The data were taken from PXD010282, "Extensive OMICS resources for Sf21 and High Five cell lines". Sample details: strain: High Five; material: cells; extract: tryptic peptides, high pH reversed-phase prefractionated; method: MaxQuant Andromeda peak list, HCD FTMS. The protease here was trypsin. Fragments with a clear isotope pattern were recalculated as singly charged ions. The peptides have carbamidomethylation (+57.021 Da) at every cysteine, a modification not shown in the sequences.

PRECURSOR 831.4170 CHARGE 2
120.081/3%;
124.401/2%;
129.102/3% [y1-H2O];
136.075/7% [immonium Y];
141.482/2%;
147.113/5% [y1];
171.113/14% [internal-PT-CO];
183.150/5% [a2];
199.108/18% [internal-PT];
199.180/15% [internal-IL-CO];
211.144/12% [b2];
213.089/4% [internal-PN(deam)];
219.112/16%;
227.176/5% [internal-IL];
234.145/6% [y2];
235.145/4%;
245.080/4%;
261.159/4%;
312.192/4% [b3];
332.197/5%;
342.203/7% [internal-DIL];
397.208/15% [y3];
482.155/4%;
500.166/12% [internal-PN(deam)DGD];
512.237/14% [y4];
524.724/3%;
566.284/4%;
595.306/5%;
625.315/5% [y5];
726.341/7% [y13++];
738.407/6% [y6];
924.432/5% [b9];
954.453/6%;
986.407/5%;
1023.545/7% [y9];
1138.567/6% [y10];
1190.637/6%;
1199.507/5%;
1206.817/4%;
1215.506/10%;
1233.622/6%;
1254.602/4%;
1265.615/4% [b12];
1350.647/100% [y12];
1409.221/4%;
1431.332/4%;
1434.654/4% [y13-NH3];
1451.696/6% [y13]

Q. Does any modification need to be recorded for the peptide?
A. Yes - deamidation on N5.

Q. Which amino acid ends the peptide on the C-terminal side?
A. Lysine, i.e. K.

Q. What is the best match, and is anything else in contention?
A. IPTPN(deam)DGDILLDYSK - good

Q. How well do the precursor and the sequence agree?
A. The theoretical m/z is 831.4171, which gives an error of -0.1 ppm.

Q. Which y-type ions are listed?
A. y1, y2, y3, y4, y5, y6, y9, y10, y12 and y13.